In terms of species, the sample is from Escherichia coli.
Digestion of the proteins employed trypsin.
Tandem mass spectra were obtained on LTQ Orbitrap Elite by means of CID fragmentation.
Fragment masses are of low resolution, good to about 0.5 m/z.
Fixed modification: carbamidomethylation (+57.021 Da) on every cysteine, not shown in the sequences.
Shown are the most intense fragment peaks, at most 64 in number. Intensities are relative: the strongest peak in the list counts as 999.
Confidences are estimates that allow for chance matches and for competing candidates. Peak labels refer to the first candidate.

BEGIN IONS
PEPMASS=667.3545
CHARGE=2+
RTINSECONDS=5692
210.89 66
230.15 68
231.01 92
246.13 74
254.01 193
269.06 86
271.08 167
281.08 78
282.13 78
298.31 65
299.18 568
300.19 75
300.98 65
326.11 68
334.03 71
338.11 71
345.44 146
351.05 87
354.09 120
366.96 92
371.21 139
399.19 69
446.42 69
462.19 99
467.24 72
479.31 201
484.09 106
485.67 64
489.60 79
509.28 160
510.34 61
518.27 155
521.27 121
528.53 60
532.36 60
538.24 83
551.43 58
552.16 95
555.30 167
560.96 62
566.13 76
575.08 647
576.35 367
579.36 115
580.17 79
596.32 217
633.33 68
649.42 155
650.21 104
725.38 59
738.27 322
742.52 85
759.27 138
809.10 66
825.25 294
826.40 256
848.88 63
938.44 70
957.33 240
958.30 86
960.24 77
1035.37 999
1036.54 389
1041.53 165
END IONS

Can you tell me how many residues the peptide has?
Length: 12 residues.

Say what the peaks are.
y2 (246.13), y5 (575.08), y6 (738.27), y7 (825.25), y8 (938.44), y9 (1035.37), y9^2+ (518.27), b3 (299.18), b5 (509.28), b6 (596.32), b7 (759.27), b3-18 (281.08), b3-17 (282.13), b6-17 (579.36), a3 (271.08), b5 isotope (510.34), y9 isotope (1036.54)

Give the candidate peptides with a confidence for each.
ANLPLSYPMTAR (0.99)

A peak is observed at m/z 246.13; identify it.
The ion observed at m/z 246.13 is y2. It represents the last 2 residues (AR), charge 1+.

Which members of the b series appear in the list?
b3, b5, b6 and b7.

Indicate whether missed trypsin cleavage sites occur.
There are none.